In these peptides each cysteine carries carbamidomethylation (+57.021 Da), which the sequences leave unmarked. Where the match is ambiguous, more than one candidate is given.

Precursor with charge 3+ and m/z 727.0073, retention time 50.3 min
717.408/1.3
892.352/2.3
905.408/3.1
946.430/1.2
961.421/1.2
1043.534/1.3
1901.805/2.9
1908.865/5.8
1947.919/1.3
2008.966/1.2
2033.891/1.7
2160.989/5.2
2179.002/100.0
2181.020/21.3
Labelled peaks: y7 = 717.408, y9 +YY = 1043.534, y16++ = 905.408, y17 +V = 1908.865, b9 = 892.352, y17-NH3++ = 946.430, b18-H2O = 1901.805, parent = 2179.002
Candidates, best first:
1. GNVVTNPGDLMYYGIDATIK, carrying a calcium ion in place of two protons (+37.947 Da) at an undetermined site (40%)
Measured neutral mass: 2178.000 Da

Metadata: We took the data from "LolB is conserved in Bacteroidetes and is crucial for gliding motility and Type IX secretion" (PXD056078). Sample organism: Flavobacterium johnsoniae. The peptides come from proteins digested with trypsin. Note that the instrument was timsTOF Pro.